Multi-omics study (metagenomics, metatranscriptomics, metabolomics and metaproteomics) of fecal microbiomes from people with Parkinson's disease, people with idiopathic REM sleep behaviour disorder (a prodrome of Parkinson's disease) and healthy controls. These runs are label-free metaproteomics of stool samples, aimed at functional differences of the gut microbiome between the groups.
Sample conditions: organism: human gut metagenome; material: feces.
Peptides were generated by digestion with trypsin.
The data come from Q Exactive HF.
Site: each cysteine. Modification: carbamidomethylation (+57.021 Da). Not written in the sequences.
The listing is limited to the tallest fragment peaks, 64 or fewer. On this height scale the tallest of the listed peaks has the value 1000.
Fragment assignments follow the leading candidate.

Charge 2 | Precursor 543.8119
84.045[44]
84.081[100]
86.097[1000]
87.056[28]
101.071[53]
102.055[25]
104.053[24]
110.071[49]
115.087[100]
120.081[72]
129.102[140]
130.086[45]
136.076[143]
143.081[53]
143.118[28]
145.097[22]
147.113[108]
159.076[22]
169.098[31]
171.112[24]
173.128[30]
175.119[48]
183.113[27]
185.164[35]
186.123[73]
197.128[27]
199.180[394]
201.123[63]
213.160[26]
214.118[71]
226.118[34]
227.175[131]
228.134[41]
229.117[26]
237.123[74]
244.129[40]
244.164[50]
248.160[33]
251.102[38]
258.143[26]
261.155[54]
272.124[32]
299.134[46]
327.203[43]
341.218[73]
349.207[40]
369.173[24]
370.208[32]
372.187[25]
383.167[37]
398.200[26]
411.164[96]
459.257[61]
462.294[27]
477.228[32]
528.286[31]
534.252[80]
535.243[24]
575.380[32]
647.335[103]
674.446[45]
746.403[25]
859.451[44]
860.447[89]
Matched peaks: none made
Candidate: no peptide assigned